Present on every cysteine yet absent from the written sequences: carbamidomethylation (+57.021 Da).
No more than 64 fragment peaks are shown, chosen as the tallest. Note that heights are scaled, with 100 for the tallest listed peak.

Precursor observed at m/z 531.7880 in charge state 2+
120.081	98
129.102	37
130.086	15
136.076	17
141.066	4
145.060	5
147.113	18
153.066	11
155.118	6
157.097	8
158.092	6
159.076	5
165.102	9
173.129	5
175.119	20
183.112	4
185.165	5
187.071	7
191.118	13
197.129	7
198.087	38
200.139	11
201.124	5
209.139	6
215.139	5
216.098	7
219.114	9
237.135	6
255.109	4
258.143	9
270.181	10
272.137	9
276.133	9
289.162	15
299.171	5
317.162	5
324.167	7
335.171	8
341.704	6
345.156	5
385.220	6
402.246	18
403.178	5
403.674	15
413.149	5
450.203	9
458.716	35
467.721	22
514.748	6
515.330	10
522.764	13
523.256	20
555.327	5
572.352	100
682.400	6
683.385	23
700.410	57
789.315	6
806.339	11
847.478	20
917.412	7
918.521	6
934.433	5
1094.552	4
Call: GSAFQGLLNR
Reliability: secure, 99%
Chemical formula: C46H75N15O14; Mass error: -0.3 ppm; Backbone bonds with an ion: 8 of 9; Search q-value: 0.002; Measured neutral mass: 1061.561 Da; Peptide ends: one end was not made by the enzyme; Residues whose order the peaks leave open: G1-S2
Annotated peaks: 120.08 imm. F | 141.07 int(SA-H2O) | 145.06 b2 | 158.09 y1-NH3 | 159.08 int(SA) | 175.12 y1 | 191.12 int(AF-CO) | 198.09 b3-H2O | 216.10 b3 | 219.11 int(AF) | 272.14 y2-NH3 | 276.13 int(FQ) | 289.16 y2 | 299.17 int(QGL) | 345.16 b4-H2O | 385.22 y3-NH3 | 402.25 y3 | 515.33 y4 | 555.33 y5-NH3 | 572.35 y5 | 683.39 y6-NH3 | 700.41 y6 | 847.48 y7 | 918.52 y8

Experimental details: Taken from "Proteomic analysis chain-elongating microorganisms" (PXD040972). Enzymatic digestion was performed using trypsin. Peptides were fragmented with HCD and the spectra were recorded on Q Exactive.